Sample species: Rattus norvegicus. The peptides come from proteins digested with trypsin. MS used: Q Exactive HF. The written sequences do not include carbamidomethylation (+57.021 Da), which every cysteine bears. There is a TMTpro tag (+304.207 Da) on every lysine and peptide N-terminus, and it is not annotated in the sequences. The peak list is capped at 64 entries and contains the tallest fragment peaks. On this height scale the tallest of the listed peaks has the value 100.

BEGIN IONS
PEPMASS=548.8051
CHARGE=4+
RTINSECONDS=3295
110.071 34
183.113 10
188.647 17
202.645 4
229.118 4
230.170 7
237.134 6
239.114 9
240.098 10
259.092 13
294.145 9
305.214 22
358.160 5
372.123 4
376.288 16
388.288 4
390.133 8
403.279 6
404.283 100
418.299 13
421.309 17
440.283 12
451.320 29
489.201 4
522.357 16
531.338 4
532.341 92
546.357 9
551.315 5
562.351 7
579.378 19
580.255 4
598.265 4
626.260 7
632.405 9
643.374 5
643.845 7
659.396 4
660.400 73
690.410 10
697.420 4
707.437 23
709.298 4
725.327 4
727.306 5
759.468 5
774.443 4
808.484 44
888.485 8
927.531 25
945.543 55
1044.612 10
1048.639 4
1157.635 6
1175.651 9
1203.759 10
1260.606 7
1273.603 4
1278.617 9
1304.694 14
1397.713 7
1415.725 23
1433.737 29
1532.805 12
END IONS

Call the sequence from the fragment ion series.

The 4+ precursor at m/z 548.8051 corresponds to a neutral mass of 2191.191 Da.

y ladder, read from the C-terminal end, beginning with water plus a proton (19.018):
y1 451.320: +432.302 = K(+304.21)
y2 579.378: +128.058 = Q
y3 707.437: +128.059 = Q
y4 808.484: +101.047 = T
y5 945.543: +137.059 = H
y6 1044.612: +99.069 = V
y7 1175.651: +131.039 = M
y8 1304.694: +129.043 = E
y9 1433.737: +129.043 = E
y10 1532.805: +99.068 = V
Step from the final y ion to the whole peptide (MH+): 659.39 = residues left unassigned

b ions read from the N-terminal end; the starting point is a proton (1.007):
b1 404.283: +403.276 = V with the terminal +304.21
b2 532.341: +128.058 = Q
b3 660.400: +128.059 = Q
b4 759.468: +99.068 = V

VQQVEEMVHTQQK matches; calculated mass 2191.192 Da.

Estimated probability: 99%
Peaks accounted for: 110.071 is immonium H; 229.118 is internal VE; 237.134 is internal VH; 239.114 is internal HT; 259.092 is internal EE; 305.214 is cleaved tag; 358.160 is internal VEE; 372.123 is internal EEM-H2O; 376.288 is a1; 390.133 is internal EEM; 404.283 is b1; 451.320 is y1; 489.201 is internal VEEM; 532.341 is b2; 562.351 is y2-NH3; 579.378 is y2; 632.405 is a3; 643.374 is b3-NH3; 643.845 is y8-H2O++; 660.400 is b3; 690.410 is y3-NH3; 707.437 is y3; 759.468 is b4; 808.484 is y4; 927.531 is y5-H2O; 945.543 is y5; 1044.612 is y6; 1157.635 is y7-H2O; 1175.651 is y7; 1304.694 is y8; 1415.725 is y9-H2O; 1433.737 is y9; 1532.805 is y10